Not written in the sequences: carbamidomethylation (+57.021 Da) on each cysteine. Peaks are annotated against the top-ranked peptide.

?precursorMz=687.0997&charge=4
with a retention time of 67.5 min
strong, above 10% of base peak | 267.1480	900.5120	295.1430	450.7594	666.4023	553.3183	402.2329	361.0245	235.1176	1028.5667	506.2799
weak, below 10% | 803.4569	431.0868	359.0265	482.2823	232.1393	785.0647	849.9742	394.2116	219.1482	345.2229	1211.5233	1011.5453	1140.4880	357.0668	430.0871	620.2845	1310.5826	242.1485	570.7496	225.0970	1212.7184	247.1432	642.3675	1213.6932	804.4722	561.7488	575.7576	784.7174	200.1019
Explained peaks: 200.1019 is int(AQ) | 219.1482 is int(FV-28) | 225.0970 is int(SH) | 232.1393 is y2 | 235.1176 is int(PH) | 242.1485 is int(LQ) | 247.1432 is int(FV) | 267.1480 is a2 | 295.1430 is b2 | 345.2229 is y3 | 394.2116 is b3 | 402.2329 is y7^2 | 450.7594 is y8^2 | 482.2823 is y4 | 506.2799 is y9-17^2 | 553.3183 is y5 | 642.3675 is y12^2 | 666.4023 is y6 | 803.4569 is y7 | 849.9742 is y17^2 | 900.5120 is y8 | 1011.5453 is y9-17 | 1028.5667 is y9
Peptide: FFVAQDDSHSAGSLAALQPHLAHLGR
Chance of being right: 99%
Modified residues: none
Molecular formula: C122H185N37O36
Calculated monoisotopic mass: 2744.3783 Da
Error: -3.1 ppm
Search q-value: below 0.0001
Measured neutral mass: 2744.370 Da
Stretches of unproven order: A4-H9, S10-L14, A15-L17, G25-R26

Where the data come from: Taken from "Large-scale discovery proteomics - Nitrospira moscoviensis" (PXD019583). Organism: Nitrospira moscoviensis. Sample details: run type: fraction series; strain: M-1; genome: NZ_CP011801.1; material: cells; medium: NOB mineral salts medium with nitrite; setting: membrane bioreactor, steady state; extract: soluble protein fraction, high pH reversed-phase fractionated; fraction: high pH fraction 8. Digestion protease: trypsin. Tandem mass spectra were obtained on Q Exactive.